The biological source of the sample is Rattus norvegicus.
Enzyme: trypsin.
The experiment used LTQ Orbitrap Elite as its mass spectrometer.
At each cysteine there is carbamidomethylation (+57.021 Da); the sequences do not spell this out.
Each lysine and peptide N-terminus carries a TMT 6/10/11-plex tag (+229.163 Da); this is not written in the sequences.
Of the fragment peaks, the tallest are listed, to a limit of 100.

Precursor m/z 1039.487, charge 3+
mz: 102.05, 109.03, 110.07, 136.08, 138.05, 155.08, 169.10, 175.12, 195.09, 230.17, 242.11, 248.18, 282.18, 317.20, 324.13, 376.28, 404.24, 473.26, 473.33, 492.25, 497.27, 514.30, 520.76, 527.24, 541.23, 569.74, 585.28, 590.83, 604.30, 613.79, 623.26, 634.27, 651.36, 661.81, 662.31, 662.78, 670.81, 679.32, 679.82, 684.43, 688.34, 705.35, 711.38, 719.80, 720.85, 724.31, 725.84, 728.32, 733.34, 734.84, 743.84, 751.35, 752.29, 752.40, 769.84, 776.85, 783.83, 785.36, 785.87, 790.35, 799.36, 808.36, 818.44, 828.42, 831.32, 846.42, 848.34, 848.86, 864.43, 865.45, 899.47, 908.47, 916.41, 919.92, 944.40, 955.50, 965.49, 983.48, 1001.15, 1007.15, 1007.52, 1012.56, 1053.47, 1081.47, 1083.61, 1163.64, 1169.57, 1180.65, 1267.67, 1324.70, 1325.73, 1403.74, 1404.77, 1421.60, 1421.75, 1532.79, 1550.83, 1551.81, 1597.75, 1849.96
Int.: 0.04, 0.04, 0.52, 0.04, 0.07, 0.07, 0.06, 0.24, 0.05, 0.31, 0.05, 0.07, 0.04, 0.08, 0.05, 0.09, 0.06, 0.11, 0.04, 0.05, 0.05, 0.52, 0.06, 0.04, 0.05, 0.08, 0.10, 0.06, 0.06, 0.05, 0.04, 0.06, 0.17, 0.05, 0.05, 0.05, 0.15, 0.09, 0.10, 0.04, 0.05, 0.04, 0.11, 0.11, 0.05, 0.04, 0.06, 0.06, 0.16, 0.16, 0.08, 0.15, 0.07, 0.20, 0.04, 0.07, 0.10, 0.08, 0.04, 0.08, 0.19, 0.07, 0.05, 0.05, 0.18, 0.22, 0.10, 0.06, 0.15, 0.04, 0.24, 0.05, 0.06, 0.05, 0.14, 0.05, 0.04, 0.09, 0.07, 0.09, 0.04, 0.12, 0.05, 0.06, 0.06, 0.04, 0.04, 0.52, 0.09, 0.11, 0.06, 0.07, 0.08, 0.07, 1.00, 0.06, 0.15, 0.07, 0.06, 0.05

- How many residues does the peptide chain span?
  A total of 26 residues.

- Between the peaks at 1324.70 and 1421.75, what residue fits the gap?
  gap=97.05; residue=proline (P); residue mass=97.05

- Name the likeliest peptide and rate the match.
  SSS[Phospho]MELHGEGNQEPGSPALFTHPLER, probability 90% or SS[Phospho]SMELHGEGNQEPGSPALFTHPLER, probability 5%
Positional isomers that this scan does not fully resolve.

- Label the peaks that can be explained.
  Imm-E at 102.05, Imm-H at 110.07, internal-PG at 155.08, internal-PA at 169.10, y1 at 175.12, internal-HG at 195.09, tag ion at 230.17, internal-PGS at 242.11, internal-PAL at 282.18, b1 at 317.20, internal-HGE at 324.13, b2 at 404.24, b3-H3PO4 at 473.26, b7-H3PO4²⁺ at 492.25, y4-NH3 at 497.27, y4 at 514.30, b8-H3PO4²⁺ at 520.76, b7²⁺ at 541.23, b8²⁺ at 569.74, b9-H3PO4²⁺ at 585.28, y10²⁺ at 590.83, b4-H3PO4 at 604.30, b10-H3PO4²⁺ at 613.79, b9²⁺ at 634.27, y5 at 651.36, b10²⁺ at 662.78, b11-H3PO4²⁺ at 670.81, y13²⁺ at 711.38, b11²⁺ at 719.80, b5-H3PO4 at 733.34, b12-H3PO4²⁺ at 734.84, y6 at 752.40, b12²⁺ at 783.83, b13-H3PO4²⁺ at 799.36, b5 at 831.32, b6-H3PO4 at 846.42, b13²⁺ at 848.34, y7 at 899.47, b6 at 944.40, b7-H3PO4 at 983.48, y8 at 1012.56, y10 at 1180.65, y11 at 1267.67, y12 at 1324.70, y13-H2O at 1403.74, y13 at 1421.75, y14-H2O at 1532.79

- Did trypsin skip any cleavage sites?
  None.

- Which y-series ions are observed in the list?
  y1, y4, y5, y6, y7, y8, y10, y11, y12 and y13.